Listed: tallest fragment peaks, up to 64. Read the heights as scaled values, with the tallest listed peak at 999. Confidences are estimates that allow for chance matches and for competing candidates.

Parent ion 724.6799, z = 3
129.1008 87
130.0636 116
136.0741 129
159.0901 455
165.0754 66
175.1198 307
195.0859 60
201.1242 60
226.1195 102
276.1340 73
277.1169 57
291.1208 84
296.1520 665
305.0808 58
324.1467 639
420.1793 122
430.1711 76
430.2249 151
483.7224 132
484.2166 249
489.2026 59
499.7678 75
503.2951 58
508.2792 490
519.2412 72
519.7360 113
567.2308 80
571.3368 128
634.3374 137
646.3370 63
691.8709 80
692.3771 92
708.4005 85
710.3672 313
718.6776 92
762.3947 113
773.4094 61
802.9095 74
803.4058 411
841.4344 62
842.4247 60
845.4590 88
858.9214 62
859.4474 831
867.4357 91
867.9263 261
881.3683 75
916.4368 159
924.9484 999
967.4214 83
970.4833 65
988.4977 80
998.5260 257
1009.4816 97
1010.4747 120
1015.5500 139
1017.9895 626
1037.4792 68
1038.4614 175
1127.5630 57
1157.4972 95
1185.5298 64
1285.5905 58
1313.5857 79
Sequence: HWNEWGAFQ[Deamidated]PQMQSLRR
Confidence in the match: 99%
Mods: deamidation on Q9 | Precursor mass error: +2.7 ppm | Matched intensity: 62% | Bond coverage: 8 of 16 | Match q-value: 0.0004 | Order taken from the database: G6-A7, F8-Q9, P10-R16
Peak annotations:
* 924.9484 = y15++
* 296.1520 = a2
* 324.1467 = b2
* 1017.9895 = y16++
* 508.2792 = y8++
* 159.0901 = imm W
* 803.4058 = y13++
* 710.3672 = y12++
* 175.1198 = y1
* 867.9263 = y14++
* 998.5260 = y8-NH3
* 916.4368 = y15-NH3++
* 1015.5500 = y8
* 420.1793 = b3-H2O
* 226.1195 = internal PQ
* 1009.4816 = y16-NH3++
* 718.6776 = precursor-H2O+++
* 567.2308 = b4
* 430.1711 = internal WNE
* 499.7678 = y8-NH3++
* 881.3683 = b7
* 276.1340 = internal GAF
* 646.3370 = y10++
* 858.9214 = y14-H2O++
* 773.4094 = y6-NH3
* 201.1242 = internal SL
* 277.1169 = internal FQ[Deamidated]
* 1127.5630 = y9-NH3

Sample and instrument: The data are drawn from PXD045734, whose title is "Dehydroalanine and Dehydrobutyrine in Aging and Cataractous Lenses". Sample source (organism): Homo sapiens. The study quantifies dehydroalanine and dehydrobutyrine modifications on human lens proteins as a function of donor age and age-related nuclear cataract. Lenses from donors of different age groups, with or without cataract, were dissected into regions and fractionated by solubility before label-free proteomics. Conditions of this sample: material: lens fiber cells; extract: urea-insoluble fraction; lens region: outer nucleus. The enzyme used for digestion was trypsin. Acquired on Q Exactive with HCD.